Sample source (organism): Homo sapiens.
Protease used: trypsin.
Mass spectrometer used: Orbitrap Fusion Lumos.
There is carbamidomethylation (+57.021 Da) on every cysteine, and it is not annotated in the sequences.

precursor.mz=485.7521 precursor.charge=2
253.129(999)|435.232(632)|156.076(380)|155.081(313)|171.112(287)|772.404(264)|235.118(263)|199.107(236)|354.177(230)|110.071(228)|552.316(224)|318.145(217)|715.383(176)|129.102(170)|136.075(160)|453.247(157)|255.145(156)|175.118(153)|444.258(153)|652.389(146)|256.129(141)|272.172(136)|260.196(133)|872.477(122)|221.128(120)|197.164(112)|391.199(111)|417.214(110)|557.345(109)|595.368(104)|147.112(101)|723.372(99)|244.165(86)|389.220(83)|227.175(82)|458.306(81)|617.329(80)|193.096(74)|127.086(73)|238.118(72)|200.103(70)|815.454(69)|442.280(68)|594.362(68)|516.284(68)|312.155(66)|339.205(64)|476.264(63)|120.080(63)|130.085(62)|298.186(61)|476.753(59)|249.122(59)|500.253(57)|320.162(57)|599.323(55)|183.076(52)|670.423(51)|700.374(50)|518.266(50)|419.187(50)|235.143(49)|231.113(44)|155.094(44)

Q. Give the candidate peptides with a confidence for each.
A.
* TPGYVVTPH: secure, 99%

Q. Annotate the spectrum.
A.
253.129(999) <y_2>|435.232(632) <y_8²⁺>|156.076(380) <y_1>|155.081(313) <int(PG)>|171.112(287) <a_2>|772.404(264) <y_7>|235.118(263) <y_2-H2O>|199.107(236) <b_2>|354.177(230) <y_3>|110.071(228) <imm. H>|552.316(224) <y_5>|318.145(217) <int(PGY)>|715.383(176) <y_6>|129.102(170) <?>|136.075(160) <imm. Y>|453.247(157) <y_4>|255.145(156) <?>|175.118(153) <?>|444.258(153) <?>|652.389(146) <?>|256.129(141) <b_3>|272.172(136) <?>|260.196(133) <?>|872.477(122) <?>|221.128(120) <?>|197.164(112) <?>|391.199(111) <a_4>|417.214(110) <int(PGYV)>|557.345(109) <?>|595.368(104) <?>|147.112(101) <?>|723.372(99) <?>|244.165(86) <?>|389.220(83) <?>|227.175(82) <?>|458.306(81) <?>|617.329(80) <b_6>|193.096(74) <?>|127.086(73) <int(PG-CO)>|238.118(72) <b_3-H2O>|200.103(70) <?>|815.454(69) <?>|442.280(68) <?>|594.362(68) <?>|516.284(68) <int(PGYVV)>|312.155(66) <?>|339.205(64) <?>|476.264(63) <?>|120.080(63) <?>|130.085(62) <?>|298.186(61) <?>|476.753(59) <prec-H2O²⁺>|249.122(59) <?>|500.253(57) <b_5-H2O>|320.162(57) <int(GYV)>|599.323(55) <b_6-H2O>|183.076(52) <?>|670.423(51) <?>|700.374(50) <b_7-H2O>|518.266(50) <b_5>|419.187(50) <b_4>|235.143(49) <?>|231.113(44) <?>|155.094(44) <?>

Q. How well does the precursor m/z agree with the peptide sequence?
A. The m/z calculates to 485.7533, so the error is -2.4 ppm.

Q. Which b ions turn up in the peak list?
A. b2, b3, b4, b5 and b6.

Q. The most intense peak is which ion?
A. The ion y_2 accounts for m/z 253.129: the last 2 residues (PH), charge 1+.